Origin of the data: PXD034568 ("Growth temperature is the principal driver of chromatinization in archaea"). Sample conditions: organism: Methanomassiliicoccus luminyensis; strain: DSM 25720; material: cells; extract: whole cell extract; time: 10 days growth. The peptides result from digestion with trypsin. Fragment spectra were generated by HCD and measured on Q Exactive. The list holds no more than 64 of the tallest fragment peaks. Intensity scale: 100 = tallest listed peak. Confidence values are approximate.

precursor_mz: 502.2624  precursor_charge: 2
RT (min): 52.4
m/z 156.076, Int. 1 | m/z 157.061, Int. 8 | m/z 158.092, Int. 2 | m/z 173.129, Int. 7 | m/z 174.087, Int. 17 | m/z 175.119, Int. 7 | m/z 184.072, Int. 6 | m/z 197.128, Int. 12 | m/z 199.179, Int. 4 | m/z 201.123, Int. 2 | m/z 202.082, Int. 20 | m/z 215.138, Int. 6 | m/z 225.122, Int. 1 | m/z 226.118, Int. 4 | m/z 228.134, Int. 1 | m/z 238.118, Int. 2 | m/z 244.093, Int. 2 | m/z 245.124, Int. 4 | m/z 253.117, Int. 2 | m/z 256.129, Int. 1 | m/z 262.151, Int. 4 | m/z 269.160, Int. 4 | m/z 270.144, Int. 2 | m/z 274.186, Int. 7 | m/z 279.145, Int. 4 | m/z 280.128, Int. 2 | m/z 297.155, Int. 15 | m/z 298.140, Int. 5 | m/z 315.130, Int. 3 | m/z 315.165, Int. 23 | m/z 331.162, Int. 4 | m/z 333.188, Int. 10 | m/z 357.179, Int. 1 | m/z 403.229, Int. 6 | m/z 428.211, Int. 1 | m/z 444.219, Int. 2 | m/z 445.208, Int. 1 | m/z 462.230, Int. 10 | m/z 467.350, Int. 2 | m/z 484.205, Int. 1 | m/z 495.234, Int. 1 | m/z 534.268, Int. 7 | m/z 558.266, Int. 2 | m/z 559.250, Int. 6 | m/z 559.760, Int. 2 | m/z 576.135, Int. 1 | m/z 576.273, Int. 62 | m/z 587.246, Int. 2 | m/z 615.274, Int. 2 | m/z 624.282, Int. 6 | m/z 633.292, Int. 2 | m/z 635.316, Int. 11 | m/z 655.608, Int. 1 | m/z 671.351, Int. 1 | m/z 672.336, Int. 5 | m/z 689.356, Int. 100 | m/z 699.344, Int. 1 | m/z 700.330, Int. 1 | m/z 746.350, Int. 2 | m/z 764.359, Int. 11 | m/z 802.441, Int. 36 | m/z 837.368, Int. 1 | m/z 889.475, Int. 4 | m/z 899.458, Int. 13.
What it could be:
1) NSIINEASR 0.99
Elemental formula: C40H70N14O16
Calculated mass: 1002.5094 Da
Share of listed intensity explained: 73%
Measured neutral mass: 1002.510 Da
Residues whose order the peaks leave open: none
Peaks accounted for: y1-NH3 at 158.092, SI-CO internal at 173.129, a2 at 174.087, y1 at 175.119, b2-H2O at 184.072, SI internal at 201.123, b2 at 202.082, IN internal at 228.134, NE internal at 244.093, y2-NH3 at 245.124, y2 at 262.151, y5-NH3 2+ at 280.128, b3-H2O at 297.155, b3-NH3 at 298.140, NEA internal at 315.130, b3 at 315.165, y3 at 333.188, INE internal at 357.179, INEA internal at 428.211, y4-H2O at 444.219, y4-NH3 at 445.208, y4 at 462.230, y5-H2O at 558.266, y5-NH3 at 559.250, y5 at 576.273, y6-H2O at 671.351, y6-NH3 at 672.336, y6 at 689.356, y7 at 802.441, y8 at 889.475